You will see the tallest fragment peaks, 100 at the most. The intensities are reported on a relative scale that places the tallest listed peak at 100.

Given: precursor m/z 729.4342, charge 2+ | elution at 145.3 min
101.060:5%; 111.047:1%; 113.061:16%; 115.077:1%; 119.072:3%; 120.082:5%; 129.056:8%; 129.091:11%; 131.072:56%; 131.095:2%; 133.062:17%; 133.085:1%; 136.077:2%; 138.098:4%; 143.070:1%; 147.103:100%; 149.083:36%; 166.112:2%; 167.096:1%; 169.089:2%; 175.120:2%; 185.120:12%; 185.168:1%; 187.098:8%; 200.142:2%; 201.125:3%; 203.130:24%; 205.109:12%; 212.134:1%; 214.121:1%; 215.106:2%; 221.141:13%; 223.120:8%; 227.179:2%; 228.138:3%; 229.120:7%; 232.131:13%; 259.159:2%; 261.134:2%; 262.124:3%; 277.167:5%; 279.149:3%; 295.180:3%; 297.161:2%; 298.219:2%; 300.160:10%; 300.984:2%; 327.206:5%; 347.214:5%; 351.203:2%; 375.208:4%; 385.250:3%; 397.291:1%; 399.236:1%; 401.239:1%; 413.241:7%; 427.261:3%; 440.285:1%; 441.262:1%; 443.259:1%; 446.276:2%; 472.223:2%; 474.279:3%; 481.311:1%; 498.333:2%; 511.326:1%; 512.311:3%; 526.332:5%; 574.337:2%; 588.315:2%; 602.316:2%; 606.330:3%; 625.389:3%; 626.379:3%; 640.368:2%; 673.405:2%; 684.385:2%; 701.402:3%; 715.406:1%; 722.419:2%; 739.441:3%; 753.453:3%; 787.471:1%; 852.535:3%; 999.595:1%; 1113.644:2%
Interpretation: VEAILVNIFGGIVN
Probability: 0.99
Mods: none
Monoisotopic mass: 1456.8290 Da
Intensity explained: 19%
Bond coverage: 11 of 13
Organism: Homo sapiens
Measured neutral mass: 1456.854 Da
Residues whose order the peaks leave open: V1-E2
Identified fragments: 120.082 imm F, 133.062 y1+, 201.125 a2+, 214.121 y2-H2O+, 215.106 y2-NH3+, 229.120 b2+, 232.131 y2+, 300.160 b3+, 327.206 y3-H2O+, 385.250 a4+, 413.241 b4+, 498.333 a5+, 526.332 b5+, 606.330 y6+, 625.389 b6+, 722.419 b7-NH3+, 739.441 b7+, 852.535 b8+, 999.595 b9+, 1113.644 b11+

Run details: Sample origin: Homo sapiens. Recorded for this sample: strain: HK-2; material: cells. The protein sample was treated with trypsin for digestion. Mass spectrometer Q Exactive, fragmentation HCD.